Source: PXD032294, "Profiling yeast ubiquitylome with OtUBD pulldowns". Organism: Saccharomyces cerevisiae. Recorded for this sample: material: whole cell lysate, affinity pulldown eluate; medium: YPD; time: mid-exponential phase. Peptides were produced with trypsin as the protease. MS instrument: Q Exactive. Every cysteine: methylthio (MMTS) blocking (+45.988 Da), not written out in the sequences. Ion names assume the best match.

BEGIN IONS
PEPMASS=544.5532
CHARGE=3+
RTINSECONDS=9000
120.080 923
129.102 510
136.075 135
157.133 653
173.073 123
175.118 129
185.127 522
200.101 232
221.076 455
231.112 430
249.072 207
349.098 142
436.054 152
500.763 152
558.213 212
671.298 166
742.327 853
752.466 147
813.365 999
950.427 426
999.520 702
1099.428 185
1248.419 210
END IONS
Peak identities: 175.12 y(1) +R, 558.21 y(4) +SCF, 671.30 y(5) +L, 742.33 y(6) +A, 813.37 y(7) +A, 950.43 y(8) +H, 1099.43 y(9) +C, 1248.42 y(10) +C, 185.13 b(2) +IA, 157.13 a(2), 200.10 internal AQ, 349.10 internal AQC, 436.05 internal CCH, 120.08 Imm-F
Candidates:
1) IAAQCCHAALSCFR (0.99)
Modifications: only the fixed ones
Chemical formula: C65H106N20O17S6
Theoretical neutral mass: 1630.6369 Da
Mass error: +0.5 ppm
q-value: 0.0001
Taxon: Saccharomyces cerevisiae
Measured neutral mass: 1630.638 Da
Residues whose order the peaks leave open: I1-A2, A3-Q4, S11-F13